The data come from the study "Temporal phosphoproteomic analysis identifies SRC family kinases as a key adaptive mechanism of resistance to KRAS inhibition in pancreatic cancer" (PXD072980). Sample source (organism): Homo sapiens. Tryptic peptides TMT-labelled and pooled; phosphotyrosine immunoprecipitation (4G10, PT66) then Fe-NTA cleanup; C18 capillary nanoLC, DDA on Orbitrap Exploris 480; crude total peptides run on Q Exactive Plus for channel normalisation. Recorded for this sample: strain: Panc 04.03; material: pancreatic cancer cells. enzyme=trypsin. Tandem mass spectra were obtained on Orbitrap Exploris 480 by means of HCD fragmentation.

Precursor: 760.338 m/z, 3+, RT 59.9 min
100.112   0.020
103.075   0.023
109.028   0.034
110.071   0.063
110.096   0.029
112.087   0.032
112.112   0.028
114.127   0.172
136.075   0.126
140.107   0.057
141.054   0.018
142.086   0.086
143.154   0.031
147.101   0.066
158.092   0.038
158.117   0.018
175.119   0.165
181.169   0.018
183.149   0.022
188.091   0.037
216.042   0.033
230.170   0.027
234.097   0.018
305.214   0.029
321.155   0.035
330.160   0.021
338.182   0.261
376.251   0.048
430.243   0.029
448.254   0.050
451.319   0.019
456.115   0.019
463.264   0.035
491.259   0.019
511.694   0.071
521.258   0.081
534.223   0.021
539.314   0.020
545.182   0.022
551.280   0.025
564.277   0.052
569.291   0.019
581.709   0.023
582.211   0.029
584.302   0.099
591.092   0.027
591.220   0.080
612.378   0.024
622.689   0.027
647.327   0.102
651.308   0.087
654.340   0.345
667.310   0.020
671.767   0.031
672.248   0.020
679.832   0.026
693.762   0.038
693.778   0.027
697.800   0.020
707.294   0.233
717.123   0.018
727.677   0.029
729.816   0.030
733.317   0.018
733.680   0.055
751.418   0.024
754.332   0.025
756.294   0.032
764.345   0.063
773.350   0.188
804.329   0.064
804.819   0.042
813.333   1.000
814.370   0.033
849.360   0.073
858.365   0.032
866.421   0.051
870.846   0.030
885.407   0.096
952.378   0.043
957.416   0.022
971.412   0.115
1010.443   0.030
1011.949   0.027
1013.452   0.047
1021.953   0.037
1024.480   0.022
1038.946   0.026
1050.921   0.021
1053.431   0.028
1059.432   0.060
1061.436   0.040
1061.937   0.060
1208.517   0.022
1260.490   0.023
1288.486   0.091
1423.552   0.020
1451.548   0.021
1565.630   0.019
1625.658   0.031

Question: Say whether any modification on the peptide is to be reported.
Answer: Affirmative: a TMTpro tag on the N-terminus and phosphorylation on Y6.

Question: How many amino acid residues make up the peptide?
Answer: The peptide has 15 residues.

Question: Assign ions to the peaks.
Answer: 175.119 [y1 +R] | 338.182 [y2 +Y] | 564.277 [y4 +PE] | 651.308 [y5 +S] | 814.370 [y6 +Y] | 885.407 [y7 +A] | 521.258 [y8++ +R] | 707.294 [y10++ +Y(+79.97)E] | 1625.658 [y12 +PD] | 813.333 [y12++] | 870.846 [y13++ +D] | 952.378 [y14++ +Y] | 376.251 [b1 +(+304.21)-A] | 539.314 [b2 +Y] | 654.340 [b3 +D] | 866.421 [b5 +PD] | 697.800 [b8++ +Y(+79.97)ER] | 733.317 [b9++ +A] | 858.365 [b11++ +YS] | 971.412 [b13++ +PE] | 158.092 [y1-NH3] | 321.155 [y2-NH3] | 1024.480 [y8-NH3] | 756.294 [y11-NH3++] | 804.329 [y12-H2O++] | 804.819 [y12-NH3++] | 849.360 [b11-H2O++] | 727.677 [parent-H3PO4+++] | 754.332 [parent-H2O+++] | 456.115 [int PDY(+79.97)] | 112.087 [R-NH3 immonium] | 136.075 [Y immonium] | 216.042 [Y(ph) immonium] | 305.214 [tag ion]

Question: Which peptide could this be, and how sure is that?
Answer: (+304.21)-AYDPDY(+79.97)ERAYSPEYR (99%)

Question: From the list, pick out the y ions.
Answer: y1, y2, y4, y5, y6, y7, y8, y10, y12, y13 and y14.

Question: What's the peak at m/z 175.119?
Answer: m/z 175.119 = y1; the last residue (R), charge 1+.

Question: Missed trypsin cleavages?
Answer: Yes, 1: after R8.